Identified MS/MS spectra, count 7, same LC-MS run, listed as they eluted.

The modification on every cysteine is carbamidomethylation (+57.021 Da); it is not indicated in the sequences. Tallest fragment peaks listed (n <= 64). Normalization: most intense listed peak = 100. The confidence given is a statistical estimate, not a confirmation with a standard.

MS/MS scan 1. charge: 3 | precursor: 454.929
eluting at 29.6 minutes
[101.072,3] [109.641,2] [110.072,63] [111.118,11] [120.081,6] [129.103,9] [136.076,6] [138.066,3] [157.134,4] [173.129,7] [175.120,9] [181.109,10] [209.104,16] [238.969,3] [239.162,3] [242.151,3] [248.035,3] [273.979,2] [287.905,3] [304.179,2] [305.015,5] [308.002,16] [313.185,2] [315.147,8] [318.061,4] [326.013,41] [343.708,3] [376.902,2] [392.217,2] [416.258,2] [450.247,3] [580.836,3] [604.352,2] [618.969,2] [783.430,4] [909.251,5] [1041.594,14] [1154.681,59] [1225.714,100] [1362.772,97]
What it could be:
* HALQLNNRQIR, 0.98
Bond coverage: 7 of 10
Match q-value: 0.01
Matched peaks: {"101.072": "imm. Q", "110.072": "imm. H", "175.120": "y1", "181.109": "a2", "209.104": "b2", "242.151": "int LQ", "304.179": "b3-H2O", "343.708": "y5++", "392.217": "y6-NH3++", "416.258": "y3", "450.247": "b4", "783.430": "y6-NH3", "1041.594": "y8", "1154.681": "y9", "1225.714": "y10", "1362.772": "precursor"}

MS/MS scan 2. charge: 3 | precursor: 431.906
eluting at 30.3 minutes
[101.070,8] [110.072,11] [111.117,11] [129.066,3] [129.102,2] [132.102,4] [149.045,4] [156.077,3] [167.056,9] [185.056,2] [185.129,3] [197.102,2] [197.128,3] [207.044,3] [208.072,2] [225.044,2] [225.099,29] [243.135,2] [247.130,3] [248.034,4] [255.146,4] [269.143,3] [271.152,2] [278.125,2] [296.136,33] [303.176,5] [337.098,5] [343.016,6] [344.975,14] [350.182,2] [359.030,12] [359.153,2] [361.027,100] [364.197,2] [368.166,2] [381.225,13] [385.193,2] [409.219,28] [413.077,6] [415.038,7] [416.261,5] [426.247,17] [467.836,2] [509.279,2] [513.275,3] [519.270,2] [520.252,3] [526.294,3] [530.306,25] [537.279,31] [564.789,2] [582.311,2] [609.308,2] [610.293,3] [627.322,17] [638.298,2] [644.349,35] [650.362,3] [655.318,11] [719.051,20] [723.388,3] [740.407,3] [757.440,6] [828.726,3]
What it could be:
* SHALQLNNRQI, 0.99
Bond coverage: 8 of 10
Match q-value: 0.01
Matched peaks: {"101.070": "imm. Q", "110.072": "imm. H", "132.102": "y1", "185.129": "int AL", "197.102": "a2", "225.099": "b2", "243.135": "y2-NH3", "269.143": "b5++", "271.152": "int NR", "278.125": "b3-H2O", "296.136": "b3", "381.225": "a4", "385.193": "int NNR", "409.219": "b4", "416.261": "y3", "513.275": "y4-NH3", "519.270": "b5-H2O", "520.252": "b5-NH3", "530.306": "y4", "537.279": "b5", "627.322": "y5-NH3", "644.349": "y5", "650.362": "b6", "740.407": "y6-NH3", "757.440": "y6"}

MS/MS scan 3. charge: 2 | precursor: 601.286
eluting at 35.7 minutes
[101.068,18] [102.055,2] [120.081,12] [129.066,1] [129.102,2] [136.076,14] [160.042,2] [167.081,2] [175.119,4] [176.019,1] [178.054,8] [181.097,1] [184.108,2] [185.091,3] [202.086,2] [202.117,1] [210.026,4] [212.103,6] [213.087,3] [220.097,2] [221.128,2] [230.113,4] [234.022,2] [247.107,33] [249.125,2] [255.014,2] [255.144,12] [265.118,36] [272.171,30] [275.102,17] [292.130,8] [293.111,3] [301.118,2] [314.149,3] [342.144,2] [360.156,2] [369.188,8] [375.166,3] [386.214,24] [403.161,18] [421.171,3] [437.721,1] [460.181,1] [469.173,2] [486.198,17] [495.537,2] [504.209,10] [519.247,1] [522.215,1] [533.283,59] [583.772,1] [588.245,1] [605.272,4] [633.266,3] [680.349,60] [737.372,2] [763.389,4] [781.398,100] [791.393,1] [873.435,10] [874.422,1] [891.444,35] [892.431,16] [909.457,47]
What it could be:
* EYQTFFNPR, 0.98
Bond coverage: 7 of 8
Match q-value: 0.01
Matched peaks: {"102.055": "a1", "120.081": "imm. F", "136.076": "imm. Y", "175.119": "y1", "184.108": "int NP-CO", "202.117": "int QT-CO", "212.103": "int NP", "221.128": "int TF-CO", "230.113": "int QT", "249.125": "int TF", "255.144": "y2-NH3", "265.118": "a2", "272.171": "y2", "275.102": "b2-H2O", "292.130": "int YQ", "293.111": "b2", "369.188": "y3-NH3", "386.214": "y3", "403.161": "b3-H2O", "421.171": "b3", "504.209": "b4-H2O", "522.215": "b4", "533.283": "y4", "680.349": "y5", "763.389": "y6-H2O", "781.398": "y6", "891.444": "y7-H2O", "892.431": "y7-NH3", "909.457": "y7"}

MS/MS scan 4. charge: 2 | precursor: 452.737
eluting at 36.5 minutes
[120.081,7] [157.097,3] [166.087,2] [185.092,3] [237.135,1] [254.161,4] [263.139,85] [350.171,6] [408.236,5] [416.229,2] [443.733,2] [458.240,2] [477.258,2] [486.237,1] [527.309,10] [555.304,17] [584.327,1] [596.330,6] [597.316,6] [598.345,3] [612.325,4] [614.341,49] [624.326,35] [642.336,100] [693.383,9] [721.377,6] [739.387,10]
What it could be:
* RPPGFSPF, 0.90
Bond coverage: 5 of 7
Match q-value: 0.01
Matched peaks: {"120.081": "imm. F", "157.097": "int SP-CO", "166.087": "y1", "185.092": "int SP", "237.135": "b2-NH3", "254.161": "b2", "263.139": "y2", "350.171": "y3", "408.236": "b4", "443.733": "precursor-H2O++", "486.237": "int PPGFS", "527.309": "a5", "555.304": "b5", "614.341": "a6", "624.326": "b6-H2O", "642.336": "b6", "721.377": "b7-H2O", "739.387": "b7"}

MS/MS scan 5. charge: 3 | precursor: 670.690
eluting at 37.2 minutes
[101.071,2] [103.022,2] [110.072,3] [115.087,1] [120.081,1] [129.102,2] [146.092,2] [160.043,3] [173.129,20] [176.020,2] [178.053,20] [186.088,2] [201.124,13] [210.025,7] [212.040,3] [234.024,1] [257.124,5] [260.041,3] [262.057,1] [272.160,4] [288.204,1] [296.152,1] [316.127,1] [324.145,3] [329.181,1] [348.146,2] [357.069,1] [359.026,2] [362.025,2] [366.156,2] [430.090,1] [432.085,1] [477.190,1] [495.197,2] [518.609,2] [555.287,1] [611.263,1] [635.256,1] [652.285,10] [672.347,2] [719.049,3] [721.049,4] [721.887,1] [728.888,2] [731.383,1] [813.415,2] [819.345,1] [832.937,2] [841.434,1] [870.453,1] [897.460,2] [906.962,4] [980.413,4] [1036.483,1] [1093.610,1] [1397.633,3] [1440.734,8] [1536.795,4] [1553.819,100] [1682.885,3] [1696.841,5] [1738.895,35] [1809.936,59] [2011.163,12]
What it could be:
* SLAGQPLQERAQAWGERL, 0.99
Bond coverage: 9 of 17
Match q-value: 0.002
Matched peaks: {"101.071": "imm. Q", "173.129": "a2", "186.088": "int GQ", "201.124": "b2", "257.124": "int AGQ", "272.160": "b3", "288.204": "y2", "329.181": "b4", "672.347": "y11++", "728.888": "y12++", "731.383": "y6", "832.937": "y14-NH3++", "841.434": "y14++", "1536.795": "b14", "1553.819": "y13", "1738.895": "y15", "1809.936": "y16"}

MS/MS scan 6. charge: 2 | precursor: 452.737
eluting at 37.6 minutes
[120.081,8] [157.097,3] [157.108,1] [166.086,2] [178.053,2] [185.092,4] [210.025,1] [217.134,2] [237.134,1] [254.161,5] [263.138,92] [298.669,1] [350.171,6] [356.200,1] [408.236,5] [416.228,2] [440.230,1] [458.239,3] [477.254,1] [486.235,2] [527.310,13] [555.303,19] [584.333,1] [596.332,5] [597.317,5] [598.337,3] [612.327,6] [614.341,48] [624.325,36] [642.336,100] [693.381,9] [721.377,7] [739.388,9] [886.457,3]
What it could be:
* RPPGFSPF, 0.90
Bond coverage: 5 of 7
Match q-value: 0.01
Matched peaks: {"120.081": "imm. F", "157.097": "int SP-CO", "166.086": "y1", "185.092": "int SP", "237.134": "b2-NH3", "254.161": "b2", "263.138": "y2", "350.171": "y3", "408.236": "b4", "486.235": "int PPGFS", "527.310": "a5", "555.303": "b5", "614.341": "a6", "624.325": "b6-H2O", "642.336": "b6", "721.377": "b7-H2O", "739.388": "b7"}

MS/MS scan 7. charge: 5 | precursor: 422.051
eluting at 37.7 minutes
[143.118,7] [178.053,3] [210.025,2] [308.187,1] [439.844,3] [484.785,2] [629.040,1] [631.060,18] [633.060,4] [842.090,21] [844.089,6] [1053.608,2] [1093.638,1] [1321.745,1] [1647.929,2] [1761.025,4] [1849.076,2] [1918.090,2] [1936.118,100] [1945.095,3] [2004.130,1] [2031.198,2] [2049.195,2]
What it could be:
* GLSAIRERLGPLVEQGRVR, 0.90
Bond coverage: 5 of 18
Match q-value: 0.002
Matched peaks: {"143.118": "a2", "308.187": "y5++", "1053.608": "b10", "1647.929": "y14-NH3", "1761.025": "y15-NH3", "1849.076": "y16", "1918.090": "y17-H2O", "1936.118": "y17", "2031.198": "y18-H2O", "2049.195": "y18"}

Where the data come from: Organism of origin: Homo sapiens. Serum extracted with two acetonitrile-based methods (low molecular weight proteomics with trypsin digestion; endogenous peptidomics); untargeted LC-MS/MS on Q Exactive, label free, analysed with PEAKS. Experimental condition: material: serum. Note that the peptides were measured with no protease digestion. The instrument used was Q Exactive.